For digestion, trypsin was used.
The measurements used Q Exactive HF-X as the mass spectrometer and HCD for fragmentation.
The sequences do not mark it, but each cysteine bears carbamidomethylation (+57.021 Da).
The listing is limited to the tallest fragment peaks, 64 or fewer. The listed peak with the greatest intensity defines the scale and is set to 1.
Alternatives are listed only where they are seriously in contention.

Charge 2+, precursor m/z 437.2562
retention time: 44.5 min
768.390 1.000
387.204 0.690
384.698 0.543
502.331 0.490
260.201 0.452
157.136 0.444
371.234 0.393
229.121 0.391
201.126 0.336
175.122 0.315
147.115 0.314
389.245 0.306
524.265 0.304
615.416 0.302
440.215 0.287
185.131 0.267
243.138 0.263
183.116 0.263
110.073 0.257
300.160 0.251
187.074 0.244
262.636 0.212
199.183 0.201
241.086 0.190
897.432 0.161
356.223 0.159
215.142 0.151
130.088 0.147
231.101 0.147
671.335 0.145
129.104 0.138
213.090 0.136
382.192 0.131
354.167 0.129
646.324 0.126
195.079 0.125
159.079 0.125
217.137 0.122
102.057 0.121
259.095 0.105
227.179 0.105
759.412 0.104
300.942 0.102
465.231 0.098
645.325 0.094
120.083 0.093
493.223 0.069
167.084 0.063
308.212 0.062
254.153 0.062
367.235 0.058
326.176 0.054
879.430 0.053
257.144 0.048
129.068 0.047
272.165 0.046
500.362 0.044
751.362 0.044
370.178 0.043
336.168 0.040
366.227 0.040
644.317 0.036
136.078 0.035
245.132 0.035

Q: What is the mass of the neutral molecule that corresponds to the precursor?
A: Result 872.498 Da; calc: (m/z − 1.00728) × 2.

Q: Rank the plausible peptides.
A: EELLEIK
Conf.: 0.99
Runners-up: nothing close

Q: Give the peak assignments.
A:
  147.115 y1
  260.201 y2
  389.245 y3
  502.331 y4
  615.416 y5
  308.212 y5^2
  259.095 b2
  129.104 y1-18
  130.088 y1-17
  371.234 y3-18
  241.086 b2-18
  354.167 b3-18
  102.057 a1
  231.101 a2
  356.223 int(ELL)

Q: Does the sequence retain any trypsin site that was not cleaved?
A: Zero missed sites.